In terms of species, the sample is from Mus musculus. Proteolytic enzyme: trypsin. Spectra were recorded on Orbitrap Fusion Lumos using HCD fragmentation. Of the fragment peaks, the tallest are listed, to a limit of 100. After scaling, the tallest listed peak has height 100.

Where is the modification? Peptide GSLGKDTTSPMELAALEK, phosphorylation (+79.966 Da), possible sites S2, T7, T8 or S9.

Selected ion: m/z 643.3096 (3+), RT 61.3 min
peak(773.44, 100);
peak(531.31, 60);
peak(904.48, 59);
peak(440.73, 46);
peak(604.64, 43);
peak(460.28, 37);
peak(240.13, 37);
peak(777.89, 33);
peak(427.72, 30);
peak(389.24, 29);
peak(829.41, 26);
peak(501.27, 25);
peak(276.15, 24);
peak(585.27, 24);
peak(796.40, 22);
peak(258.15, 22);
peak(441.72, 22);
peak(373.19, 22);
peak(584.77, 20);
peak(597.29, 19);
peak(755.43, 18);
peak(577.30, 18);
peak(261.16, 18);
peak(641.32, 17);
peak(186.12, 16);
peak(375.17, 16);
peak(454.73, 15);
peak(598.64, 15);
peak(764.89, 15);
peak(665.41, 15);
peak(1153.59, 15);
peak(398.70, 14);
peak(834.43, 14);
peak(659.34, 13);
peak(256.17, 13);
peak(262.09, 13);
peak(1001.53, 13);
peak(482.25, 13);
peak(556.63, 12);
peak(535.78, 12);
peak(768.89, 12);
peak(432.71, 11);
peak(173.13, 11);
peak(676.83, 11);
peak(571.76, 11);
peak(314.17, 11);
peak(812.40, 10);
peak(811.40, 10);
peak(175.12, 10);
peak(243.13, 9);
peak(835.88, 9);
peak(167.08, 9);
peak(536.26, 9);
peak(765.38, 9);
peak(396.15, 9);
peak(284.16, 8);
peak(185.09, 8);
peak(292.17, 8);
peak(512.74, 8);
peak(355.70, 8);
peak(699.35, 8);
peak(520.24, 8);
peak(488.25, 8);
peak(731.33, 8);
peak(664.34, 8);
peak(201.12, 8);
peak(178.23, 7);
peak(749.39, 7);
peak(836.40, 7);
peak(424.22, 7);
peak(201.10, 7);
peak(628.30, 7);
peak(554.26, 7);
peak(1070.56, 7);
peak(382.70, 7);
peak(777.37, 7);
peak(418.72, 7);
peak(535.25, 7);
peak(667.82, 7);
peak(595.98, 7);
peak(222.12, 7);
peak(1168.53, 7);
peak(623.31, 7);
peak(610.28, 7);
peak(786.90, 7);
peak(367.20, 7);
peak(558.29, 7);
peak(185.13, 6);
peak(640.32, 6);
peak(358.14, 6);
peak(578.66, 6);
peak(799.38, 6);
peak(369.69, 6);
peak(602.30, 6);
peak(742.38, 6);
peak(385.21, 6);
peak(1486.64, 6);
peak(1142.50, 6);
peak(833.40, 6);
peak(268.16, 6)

The modification lies on S9, hence GSLGKDTTS[Phospho]PMELAALEK. The assignment to S9 agrees with y10^2+ at 584.77 and y10 at 1168.53, while the assignment to T8 does not. Checked against y10^2+ at 584.77, b7 at 659.34 and y10 at 1168.53: S9 fits, no fit for T7. y10^2+ at 584.77, b7 at 659.34 and y15^2+ at 835.88 will fit S9 but will not fit S2.

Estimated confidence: high, 98%
Marked peaks: y7 = 773.44, y5 = 531.31, y8 = 904.48, y4 = 460.28, b3-H2O = 240.13, b16-H3PO4^2+ = 777.89, y3 = 389.24, b9-H3PO4 = 829.41, y9^2+ = 501.27, y2 = 276.15, y10^2+ 13C = 585.27, b3 = 258.15, y10^2+ = 584.77, y7-H2O = 755.43, b7-H2O = 641.32, int GK = 186.12, b7 = 659.34, int LAA = 256.17, y9 = 1001.53, y10-H3PO4^2+ = 535.78, int SL-CO = 173.13, int ELA = 314.17, int EL = 243.13, y15^2+ = 835.88, int SL = 201.12, y10-H3PO4 = 1070.56, y10 = 1168.53, y15-H3PO4^2+ = 786.90, b6 = 558.29, int LA = 185.13, int PME = 358.14, int ELAA = 385.21